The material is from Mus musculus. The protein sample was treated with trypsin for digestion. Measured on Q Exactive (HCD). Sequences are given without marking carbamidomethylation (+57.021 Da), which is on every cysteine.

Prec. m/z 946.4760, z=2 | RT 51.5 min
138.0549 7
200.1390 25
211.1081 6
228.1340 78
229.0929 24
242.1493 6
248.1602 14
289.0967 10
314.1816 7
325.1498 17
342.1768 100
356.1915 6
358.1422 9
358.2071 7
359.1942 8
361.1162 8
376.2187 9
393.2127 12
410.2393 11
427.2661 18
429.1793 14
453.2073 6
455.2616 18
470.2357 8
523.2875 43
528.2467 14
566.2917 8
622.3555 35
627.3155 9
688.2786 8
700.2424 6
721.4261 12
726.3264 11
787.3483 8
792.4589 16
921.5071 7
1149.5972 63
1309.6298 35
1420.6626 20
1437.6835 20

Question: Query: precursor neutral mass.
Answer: Take the m/z, subtract 1.00728, multiply what remains by 2, and you get 1890.937 Da.

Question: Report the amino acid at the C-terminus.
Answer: Lysine, i.e. K.

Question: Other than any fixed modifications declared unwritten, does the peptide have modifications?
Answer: Negative.

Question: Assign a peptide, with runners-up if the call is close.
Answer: INNIQCPMEAVVFQTK
Reliability: very high

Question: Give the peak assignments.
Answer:
- 200.1390: a2
- 211.1081: b2-17
- 228.1340: b2
- 229.0929: int NN
- 242.1493: int IQ
- 248.1602: y2
- 289.0967: int QC
- 314.1816: a3
- 325.1498: b3-17
- 342.1768: b3
- 356.1915: int NIQ
- 358.1422: int PME
- 358.2071: y3-18
- 359.1942: y3-17
- 376.2187: y3
- 427.2661: a4
- 429.1793: int PMEA
- 455.2616: b4
- 470.2357: int NNIQ
- 523.2875: y4
- 528.2467: int PMEAV
- 566.2917: b5-17
- 622.3555: y5
- 627.3155: int PMEAVV
- 721.4261: y6
- 726.3264: b6-17
- 792.4589: y7
- 921.5071: y8
- 1149.5972: y10
- 1309.6298: y11
- 1420.6626: y12-17
- 1437.6835: y12

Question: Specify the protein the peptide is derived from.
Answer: C-C motif chemokine 8 (Ccl8, Q9Z121), residues 52 to 67.

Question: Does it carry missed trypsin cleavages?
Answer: No missed sites.